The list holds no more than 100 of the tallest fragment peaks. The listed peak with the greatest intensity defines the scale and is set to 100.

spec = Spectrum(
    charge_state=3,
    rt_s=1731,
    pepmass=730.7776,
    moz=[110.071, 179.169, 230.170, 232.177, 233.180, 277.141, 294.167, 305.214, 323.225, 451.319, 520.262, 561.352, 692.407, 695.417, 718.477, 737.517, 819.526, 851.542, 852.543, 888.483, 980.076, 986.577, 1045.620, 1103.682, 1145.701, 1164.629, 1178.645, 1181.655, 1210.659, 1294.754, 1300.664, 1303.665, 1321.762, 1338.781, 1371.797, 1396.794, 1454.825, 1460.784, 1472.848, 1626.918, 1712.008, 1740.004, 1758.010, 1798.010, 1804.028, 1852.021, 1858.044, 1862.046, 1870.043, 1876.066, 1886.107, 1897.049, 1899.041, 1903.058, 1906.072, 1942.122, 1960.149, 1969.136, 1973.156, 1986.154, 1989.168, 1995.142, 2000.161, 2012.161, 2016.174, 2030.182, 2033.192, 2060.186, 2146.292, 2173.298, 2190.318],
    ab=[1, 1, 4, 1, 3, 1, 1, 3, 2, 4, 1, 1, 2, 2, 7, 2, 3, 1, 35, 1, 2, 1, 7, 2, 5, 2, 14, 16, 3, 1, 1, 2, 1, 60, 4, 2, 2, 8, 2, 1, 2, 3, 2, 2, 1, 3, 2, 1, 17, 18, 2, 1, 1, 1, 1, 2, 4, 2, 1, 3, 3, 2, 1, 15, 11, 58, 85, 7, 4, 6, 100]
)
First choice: (tmtpro)-K(tmtpro)DHRPETPGIK(tmtpro) (confidence 0.99)
Formula: C79[13C]21H167N21[15N]6O26; Monoisotopic mass: 2189.3102 Da; Error: +0.3 ppm; Cleavages seen: 7 of 10; Source protein: Pleckstrin and Sec7 domain containing 3 (Psd3, A0A8I5Y8H6); Neutral mass: 2189.311 Da
Ions assigned: 110.071 -> imm(H); 305.214 -> whole tag; 451.319 -> y1; 520.262 -> int(HRPE); 718.477 -> y4; 737.517 -> b1; 819.526 -> y5; 852.543 -> b2; 1045.620 -> y7; 1145.701 -> b4; 1321.762 -> y9-17; 1338.781 -> y9; 1371.797 -> b6; 1454.825 -> b7-18; 1472.848 -> b7; 1626.918 -> b9; 1712.008 -> a10; 1740.004 -> b10; 2190.318 -> precursor

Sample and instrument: Source species: Rattus norvegicus. The sample: material: hippocampus; time: aged (70 weeks old at start); tmt mix: ethanol gavage and water gavage rats; fraction: 10. Proteins were proteolysed with trypsin. What were the spectra measured on? Q Exactive HF.